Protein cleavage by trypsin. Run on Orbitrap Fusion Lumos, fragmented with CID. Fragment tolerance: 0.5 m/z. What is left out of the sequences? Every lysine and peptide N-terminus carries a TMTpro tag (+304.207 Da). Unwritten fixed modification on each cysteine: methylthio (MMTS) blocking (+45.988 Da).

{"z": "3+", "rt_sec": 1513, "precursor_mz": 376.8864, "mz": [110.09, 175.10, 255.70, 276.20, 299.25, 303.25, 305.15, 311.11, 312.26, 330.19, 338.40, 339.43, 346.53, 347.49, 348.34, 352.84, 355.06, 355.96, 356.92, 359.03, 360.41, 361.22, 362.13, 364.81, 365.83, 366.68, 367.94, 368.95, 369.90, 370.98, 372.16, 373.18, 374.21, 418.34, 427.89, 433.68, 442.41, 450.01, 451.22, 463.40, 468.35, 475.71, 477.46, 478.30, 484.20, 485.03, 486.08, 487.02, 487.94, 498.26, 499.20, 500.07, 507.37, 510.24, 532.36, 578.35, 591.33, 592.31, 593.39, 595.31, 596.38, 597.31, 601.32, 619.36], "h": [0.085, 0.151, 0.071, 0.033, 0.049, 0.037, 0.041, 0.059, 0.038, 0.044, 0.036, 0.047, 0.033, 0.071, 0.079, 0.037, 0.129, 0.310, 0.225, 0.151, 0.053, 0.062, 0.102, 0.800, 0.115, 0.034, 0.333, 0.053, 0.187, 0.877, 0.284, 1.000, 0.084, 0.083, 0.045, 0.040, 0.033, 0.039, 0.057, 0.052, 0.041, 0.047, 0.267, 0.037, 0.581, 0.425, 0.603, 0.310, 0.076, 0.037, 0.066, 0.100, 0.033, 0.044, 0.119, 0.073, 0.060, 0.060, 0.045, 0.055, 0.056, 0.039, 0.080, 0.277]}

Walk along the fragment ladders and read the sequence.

The neutral mass of the precursor (m/z 376.8864, 3+) is 1127.637 Da.

y series (read from the C-terminus; start 19.018, water plus a proton):
y1 175.10: +156.08 = R
y2 276.20: +101.10 = T
y3 373.18: +96.98 = P
y4 510.24: +137.06 = H
Remainder from the last y ion to MH+: 618.40 = a gap, perhaps Q + W, after taking off the terminal +304.21

For the b series, read from the N-terminus and start from a proton (1.007):
b1 418.34: +417.33 = L/I with the terminal +304.21
b2 532.36: +114.02 = N
b3 619.36: +87.00 = S

The peptide that matches is INSHPTR, with a calculated mass of 1127.637 Da. Telling L from I takes more than these masses.

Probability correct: 99%
Peaks accounted for:
y1	175.10
y2	276.20
y3	373.18
y4	510.24
y4^2+	255.70
y5^2+	299.25
y6^2+	355.96
b1	418.34
b2	532.36
b3	619.36
b3-18	601.32
b4-18^2+	369.90
a3	591.33
precursor-18^3+	370.98
imm. H	110.09
y3 isotope	374.21